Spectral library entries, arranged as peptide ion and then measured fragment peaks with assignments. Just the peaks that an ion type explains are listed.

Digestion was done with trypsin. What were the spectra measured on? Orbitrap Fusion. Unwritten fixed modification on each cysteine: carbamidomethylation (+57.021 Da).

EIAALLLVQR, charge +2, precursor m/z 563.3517
'84.045': 10 = immonium E-H2O
'86.096': 100 = immonium L/I
'175.118': 12 = y1
'215.137': 51 = a2
'243.131': 10 = b2
'296.159': 26 = b3-H2O
'314.171': 7 = b3
'367.197': 9 = b4-H2O
'385.214': 7 = b4
'402.242': 13 = y3
'515.330': 23 = y4
'628.408': 28 = y5
'741.500': 19 = y6
'812.525': 11 = y7
'883.559': 24 = y8
Confidence: 99%

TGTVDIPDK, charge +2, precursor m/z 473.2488
'70.066': 39 = immonium P
'72.081': 49 = immonium V
'74.061': 68 = a1
'84.081': 21 = immonium K-NH3
'86.097': 75 = immonium L/I
'88.040': 12 = immonium D
'129.102': 35 = y1-H2O
'130.086': 14 = y1-NH3
'131.081': 27 = a2
'141.066': 14 = b2-H2O
'147.112': 28 = y1
'159.076': 38 = b2
'173.128': 26 = TV-CO internal
'183.113': 8 = TV-H2O internal
'201.122': 12 = TV internal
'213.086': 9 = PD internal
'242.114': 12 = b3-H2O
'260.124': 10 = b3
'262.136': 9 = y2
'341.181': 9 = b4-H2O
'359.192': 100 = b4
'413.717': 16 = y8-H2O 2+
'587.303': 26 = b6
'686.371': 12 = y6
Confidence: 99%